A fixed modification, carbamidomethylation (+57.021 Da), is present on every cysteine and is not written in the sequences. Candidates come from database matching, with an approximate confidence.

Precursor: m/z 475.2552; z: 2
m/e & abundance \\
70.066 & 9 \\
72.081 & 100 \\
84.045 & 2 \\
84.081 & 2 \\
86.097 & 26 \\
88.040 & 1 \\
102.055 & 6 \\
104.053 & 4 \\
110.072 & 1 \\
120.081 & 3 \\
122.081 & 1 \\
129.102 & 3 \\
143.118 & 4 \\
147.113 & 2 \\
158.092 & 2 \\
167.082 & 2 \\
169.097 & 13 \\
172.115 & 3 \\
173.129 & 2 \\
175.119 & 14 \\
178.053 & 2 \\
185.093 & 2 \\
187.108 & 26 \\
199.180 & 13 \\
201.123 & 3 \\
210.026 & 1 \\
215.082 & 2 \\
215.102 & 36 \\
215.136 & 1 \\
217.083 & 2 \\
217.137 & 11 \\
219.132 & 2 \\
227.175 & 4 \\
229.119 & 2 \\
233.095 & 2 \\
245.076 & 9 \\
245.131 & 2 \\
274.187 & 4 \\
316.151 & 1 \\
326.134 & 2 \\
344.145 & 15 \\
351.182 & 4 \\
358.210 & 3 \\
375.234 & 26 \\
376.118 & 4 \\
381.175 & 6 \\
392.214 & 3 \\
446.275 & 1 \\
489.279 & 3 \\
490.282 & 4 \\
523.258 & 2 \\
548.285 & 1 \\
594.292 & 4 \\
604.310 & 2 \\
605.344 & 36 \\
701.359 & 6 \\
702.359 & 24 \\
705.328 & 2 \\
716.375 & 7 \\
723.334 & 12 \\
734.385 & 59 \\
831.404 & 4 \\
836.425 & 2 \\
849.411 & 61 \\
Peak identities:
y1 +K 147.113
y4 +GTS 392.214
y5 +M 523.258
y6 +A 594.292
y7 +E 723.334
y8 +L 836.425
b2 +LL 227.175
y1-18 129.102
y7-18 705.328
a2 199.180
imm(E-18) 84.045
imm(K-17) 84.081
imm(L/I) 86.097
imm(E) 102.055
imm(M) 104.053
Putative IDs:
* LLEAMGTSK (very likely)
Cleavages seen: 6 of 8
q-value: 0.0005
Precursor neutral mass: 948.496 Da
Stretches of unproven order: G6-S8
Likely also present: VDEMVTVR, 2+, precursor 474.74. Ions: y1 175.119, b2 215.102, y2 274.187, b3 344.145, y3 375.234, y5 605.344, y6 734.385, y7 849.411

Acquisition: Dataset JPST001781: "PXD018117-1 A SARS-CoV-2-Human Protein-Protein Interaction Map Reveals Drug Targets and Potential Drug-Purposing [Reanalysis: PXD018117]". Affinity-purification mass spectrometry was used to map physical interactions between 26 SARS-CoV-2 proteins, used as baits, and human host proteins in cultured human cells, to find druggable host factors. The digestion used trypsin. The experiment used Q Exactive Plus as its mass spectrometer.